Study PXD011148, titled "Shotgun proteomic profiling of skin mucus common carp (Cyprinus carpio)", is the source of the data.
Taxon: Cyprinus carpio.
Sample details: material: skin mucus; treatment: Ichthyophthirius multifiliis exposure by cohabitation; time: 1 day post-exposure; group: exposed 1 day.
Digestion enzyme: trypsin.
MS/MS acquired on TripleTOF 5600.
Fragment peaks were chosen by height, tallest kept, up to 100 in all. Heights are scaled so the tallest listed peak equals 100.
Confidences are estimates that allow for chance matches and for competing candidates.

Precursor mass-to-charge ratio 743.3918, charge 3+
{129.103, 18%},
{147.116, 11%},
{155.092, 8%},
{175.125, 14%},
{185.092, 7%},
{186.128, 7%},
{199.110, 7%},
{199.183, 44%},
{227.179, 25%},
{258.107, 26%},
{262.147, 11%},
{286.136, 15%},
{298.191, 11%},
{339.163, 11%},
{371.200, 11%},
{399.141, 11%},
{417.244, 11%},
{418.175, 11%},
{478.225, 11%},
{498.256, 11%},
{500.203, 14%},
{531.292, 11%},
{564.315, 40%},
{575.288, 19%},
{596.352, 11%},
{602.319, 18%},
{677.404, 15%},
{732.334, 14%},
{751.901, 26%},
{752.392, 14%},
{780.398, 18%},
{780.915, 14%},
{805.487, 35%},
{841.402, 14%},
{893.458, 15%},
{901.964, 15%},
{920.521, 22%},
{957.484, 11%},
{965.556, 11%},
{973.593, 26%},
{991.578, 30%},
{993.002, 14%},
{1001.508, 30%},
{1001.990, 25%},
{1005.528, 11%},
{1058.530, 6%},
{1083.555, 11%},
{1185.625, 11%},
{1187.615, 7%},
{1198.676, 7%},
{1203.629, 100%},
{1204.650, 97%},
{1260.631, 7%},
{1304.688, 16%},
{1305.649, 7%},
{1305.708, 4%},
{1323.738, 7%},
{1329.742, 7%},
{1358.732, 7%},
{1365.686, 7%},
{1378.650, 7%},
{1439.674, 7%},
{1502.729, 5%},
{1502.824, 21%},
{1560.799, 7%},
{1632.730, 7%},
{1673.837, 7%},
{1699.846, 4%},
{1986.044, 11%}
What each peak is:
a2	199.183
b2	227.179
internal AEG	258.107
y3	417.244
y4	564.315
y10(2+)	602.319
y5	677.404
y13(2+)	751.901
y14(2+)	780.398
y6	805.487
y7	920.521
y18-NH3(2+)	957.484
y19-NH3(2+)	993.002
y19(2+)	1001.508
y10-H2O	1185.625
y10	1203.629
y11	1304.688
y15	1673.837
Best candidate: IIAEGANGPTTPDADKIFLER
How sure: likely
Other possibilities: IIAEGANGPTTPDADKIFIER - unlikely
These differ only by I and L, which have the same mass.
Measured neutral mass: 2227.154 Da